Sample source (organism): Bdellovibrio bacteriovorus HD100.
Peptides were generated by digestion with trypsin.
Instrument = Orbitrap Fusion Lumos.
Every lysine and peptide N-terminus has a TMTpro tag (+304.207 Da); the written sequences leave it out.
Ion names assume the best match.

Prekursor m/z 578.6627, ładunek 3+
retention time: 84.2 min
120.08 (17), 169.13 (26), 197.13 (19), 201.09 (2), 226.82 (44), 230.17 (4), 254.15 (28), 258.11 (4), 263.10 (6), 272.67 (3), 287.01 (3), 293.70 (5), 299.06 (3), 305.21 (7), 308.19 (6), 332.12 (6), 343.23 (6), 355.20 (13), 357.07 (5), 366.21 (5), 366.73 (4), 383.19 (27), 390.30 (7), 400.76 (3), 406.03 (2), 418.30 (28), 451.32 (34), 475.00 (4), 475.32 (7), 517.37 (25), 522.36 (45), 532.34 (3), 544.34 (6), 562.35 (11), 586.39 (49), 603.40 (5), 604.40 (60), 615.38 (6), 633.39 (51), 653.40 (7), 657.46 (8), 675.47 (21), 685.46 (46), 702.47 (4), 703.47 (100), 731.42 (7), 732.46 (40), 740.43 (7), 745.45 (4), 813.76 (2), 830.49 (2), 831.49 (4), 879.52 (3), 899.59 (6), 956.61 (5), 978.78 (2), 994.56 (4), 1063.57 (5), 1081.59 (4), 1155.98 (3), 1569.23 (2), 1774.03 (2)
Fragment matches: 451.32 y1, 522.36 y2, 653.40 y3, 740.43 y4, 475.32 b2, 562.35 b3, 633.39 b4, 732.46 b5, 879.52 b6, 994.56 b7, 1081.59 b8, 544.34 b3-H2O, 615.38 b4-H2O, 1063.57 b8-H2O, 120.08 Imm-F, 305.21 whole tag
Assignment: GLSAVFDSMAK
P(correct): 95%
Modifications: only the fixed ones
Theoretical neutral mass: 1732.9679 Da
Cleavages seen: 9 of 10
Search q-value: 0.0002
Protein: HTH hxlR-type domain-containing protein (Bd3683, Q6MH73)
Position in protein: 89-99
Protein's organism: Bdellovibrio bacteriovorus
Observed mass: 1732.966 Da
Order not shown by the fragments: G1-L2